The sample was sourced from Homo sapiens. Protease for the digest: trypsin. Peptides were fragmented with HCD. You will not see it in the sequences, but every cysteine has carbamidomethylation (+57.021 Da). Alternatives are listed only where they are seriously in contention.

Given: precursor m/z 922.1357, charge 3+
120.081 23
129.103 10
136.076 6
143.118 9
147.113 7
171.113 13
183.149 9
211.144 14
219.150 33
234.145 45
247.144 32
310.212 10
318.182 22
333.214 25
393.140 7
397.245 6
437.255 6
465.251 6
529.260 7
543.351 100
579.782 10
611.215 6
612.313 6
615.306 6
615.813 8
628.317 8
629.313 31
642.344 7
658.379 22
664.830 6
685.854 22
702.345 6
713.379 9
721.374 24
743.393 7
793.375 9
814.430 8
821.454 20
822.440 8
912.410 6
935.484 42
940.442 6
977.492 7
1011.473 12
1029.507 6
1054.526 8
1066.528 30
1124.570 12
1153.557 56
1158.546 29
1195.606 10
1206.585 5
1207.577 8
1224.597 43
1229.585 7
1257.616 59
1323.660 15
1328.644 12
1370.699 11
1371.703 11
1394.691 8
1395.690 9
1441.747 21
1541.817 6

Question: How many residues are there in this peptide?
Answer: The peptide has 25 residues.

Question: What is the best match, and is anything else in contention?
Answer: FVAFYTKGDEVIAVASMNYDPIVSK [high, 99%]

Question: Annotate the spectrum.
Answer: imm F at 120.081, y1-H2O at 129.103, imm Y at 136.076, internal-VA-CO at 143.118, y1 at 147.113, internal-VA at 171.113, internal-PI-CO at 183.149, internal-PI at 211.144, a2 at 219.150, y2 at 234.145, b2 at 247.144, internal-PIV at 310.212, b3 at 318.182, y3 at 333.214, internal-NYD at 393.140, internal-PIVS at 397.245, a4 at 437.255, b4 at 465.251, y5 at 543.351, b10^2+ at 579.782, b5 at 628.317, b11^2+ at 629.313, y6 at 658.379, b12^2+ at 685.854, b13^2+ at 721.374, y8 at 935.484, b9 at 1029.507, y9 at 1066.528, y10 at 1153.557, b10 at 1158.546, y11-H2O at 1206.585, y11-NH3 at 1207.577, y11 at 1224.597, b11 at 1257.616, y12 at 1323.660, b12 at 1370.699, b12 isotope at 1371.703, y13 at 1394.691, y13 isotope at 1395.690, b13 at 1441.747